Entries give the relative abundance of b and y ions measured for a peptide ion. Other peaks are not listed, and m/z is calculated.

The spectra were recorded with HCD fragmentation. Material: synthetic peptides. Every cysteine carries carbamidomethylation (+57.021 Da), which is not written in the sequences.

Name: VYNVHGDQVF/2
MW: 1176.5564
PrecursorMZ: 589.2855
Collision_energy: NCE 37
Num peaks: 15
166.086 100 y1
263.139 25 b2
265.155 10 y2
377.182 42 b3
393.182 4 b7++
476.250 11 b4
613.309 29 b5
670.331 15 b6
702.321 11 y6
785.358 59 b7
801.389 2 y7
913.416 84 b8
915.432 5 y8
1012.485 4 b9
1078.495 3 y9

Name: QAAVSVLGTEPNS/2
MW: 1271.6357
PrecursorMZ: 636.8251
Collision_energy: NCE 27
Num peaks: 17
106.050 1 y1
200.103 4 b2
220.093 9 y2
271.140 5 b3
317.146 100 y3
370.208 7 b4
446.188 5 y4
457.241 4 b5
556.309 6 b6
604.257 6 y6
669.393 5 b7
717.341 8 y7
726.414 2 b8
816.410 1 y8
827.462 3 b9
903.442 2 y9
956.505 6 b10

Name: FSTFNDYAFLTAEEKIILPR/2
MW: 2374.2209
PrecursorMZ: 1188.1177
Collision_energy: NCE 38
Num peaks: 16
175.119 57 y1
235.108 31 b2
272.172 100 y2
336.155 9 b3
385.256 53 y3
498.340 51 y4
611.424 37 y5
712.294 8 b6
739.519 62 y6
868.561 34 y7
997.604 13 y8
1068.641 52 y9
1169.689 80 y10
1282.773 55 y11
1429.841 46 y12
1500.878 28 y13

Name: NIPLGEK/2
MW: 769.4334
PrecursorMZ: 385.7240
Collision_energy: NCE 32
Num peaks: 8
147.113 13 y1
228.134 10 b2
272.160 24 y5++
276.155 6 y2
333.177 47 y3
446.261 33 y4
543.314 100 y5
656.398 1 y6

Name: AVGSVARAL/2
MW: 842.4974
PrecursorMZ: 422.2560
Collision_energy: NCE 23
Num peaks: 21
132.102 1 y1
171.113 32 b2
203.139 1 y2
228.134 4 b3
265.176 1 y5++
308.692 1 y6++
315.166 3 b4
321.190 1 b7++
337.203 1 y7++
356.709 1 b8++
359.240 2 y3
386.737 3 y8++
414.235 1 b5
430.277 15 y4
485.272 1 b6
529.346 10 y5
616.378 8 y6
641.373 1 b7
673.399 100 y7
712.410 1 b8
772.468 1 y8

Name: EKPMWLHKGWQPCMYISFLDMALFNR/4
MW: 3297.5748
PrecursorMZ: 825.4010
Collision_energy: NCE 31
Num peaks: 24
175.119 24 y1
258.145 8 b2
289.162 21 y2
436.230 73 y3
486.238 4 b4
549.314 83 y4
560.271 5 b13+++
603.951 5 b14+++
620.352 87 y5
658.305 6 b15+++
711.361 11 b11++
751.392 47 y6
839.903 7 b13++
866.419 100 y7
905.423 13 b14++
922.460 7 b7
979.503 38 y8
986.955 23 b15++
1050.555 9 b8
1087.013 16 b17++
1107.577 6 b9
1126.571 14 y9
1213.603 20 y10
1274.602 17 b20++

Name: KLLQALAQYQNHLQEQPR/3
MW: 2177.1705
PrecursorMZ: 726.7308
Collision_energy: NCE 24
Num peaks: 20
175.119 17 y1
242.186 22 b2
355.270 20 b3
400.230 12 y3
454.241 17 y7++
529.273 13 y4
656.823 14 y10++
657.331 39 y5
667.450 13 b6
704.888 32 b12++
756.371 44 y12++
761.430 23 b13++
770.416 30 y6
812.913 40 y13++
848.432 56 y14++
889.981 19 b15++
912.461 62 y15++
969.003 100 y16++
1021.517 19 y8
1025.545 53 y17++

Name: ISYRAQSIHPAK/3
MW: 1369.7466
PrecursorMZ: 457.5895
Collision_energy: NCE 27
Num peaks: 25
147.113 2 y1
201.123 4 b2
218.150 1 y2
226.634 1 y4++
260.648 1 b4++
315.203 13 y3
326.692 1 y6++
360.195 1 b6++
403.711 1 b7++
452.262 3 y4
504.291 1 y9++
520.288 1 b4
528.783 2 b9++
577.309 2 b10++
585.823 24 y10++
591.325 1 b5
612.828 1 b11++
629.339 100 y11++
652.378 2 y6
719.383 1 b6
780.436 1 y7
806.416 3 b7
851.473 1 y8
919.500 2 b8
1056.558 1 b9